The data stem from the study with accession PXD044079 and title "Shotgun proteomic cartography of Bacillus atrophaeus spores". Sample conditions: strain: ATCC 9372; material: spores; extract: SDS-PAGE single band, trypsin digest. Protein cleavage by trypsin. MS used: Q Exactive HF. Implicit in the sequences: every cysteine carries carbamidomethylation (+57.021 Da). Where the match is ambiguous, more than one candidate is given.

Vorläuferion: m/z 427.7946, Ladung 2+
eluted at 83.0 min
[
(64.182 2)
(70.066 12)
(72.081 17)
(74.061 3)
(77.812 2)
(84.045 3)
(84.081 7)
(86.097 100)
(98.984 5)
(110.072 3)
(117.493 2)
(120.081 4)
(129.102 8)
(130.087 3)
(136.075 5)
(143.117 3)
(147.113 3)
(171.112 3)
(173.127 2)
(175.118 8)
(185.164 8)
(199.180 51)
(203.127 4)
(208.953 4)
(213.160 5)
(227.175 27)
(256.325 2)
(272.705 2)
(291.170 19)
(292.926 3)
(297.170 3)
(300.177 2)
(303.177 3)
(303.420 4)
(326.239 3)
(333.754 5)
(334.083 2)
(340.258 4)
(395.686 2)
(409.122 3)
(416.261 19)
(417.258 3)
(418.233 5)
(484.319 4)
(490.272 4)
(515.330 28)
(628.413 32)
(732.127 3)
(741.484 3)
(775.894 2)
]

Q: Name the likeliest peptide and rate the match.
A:
1) LLIVLQR	firm, 99%

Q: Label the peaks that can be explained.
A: {"72.081": "immonium V", "84.045": "immonium Q-17", "86.097": "immonium L/I", "175.118": "y1", "185.164": "internal IV-28", "199.180": "a2", "213.160": "internal IV", "227.175": "b2", "303.177": "y2", "340.258": "b3", "416.261": "y3", "515.330": "y4", "628.413": "y5"}

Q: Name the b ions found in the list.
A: b2 and b3.

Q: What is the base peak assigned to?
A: m/z 86.097 is labelled immonium L/I, which refers to the immonium ion of leucine or isoleucine.

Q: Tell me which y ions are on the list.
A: y1, y2, y3, y4 and y5.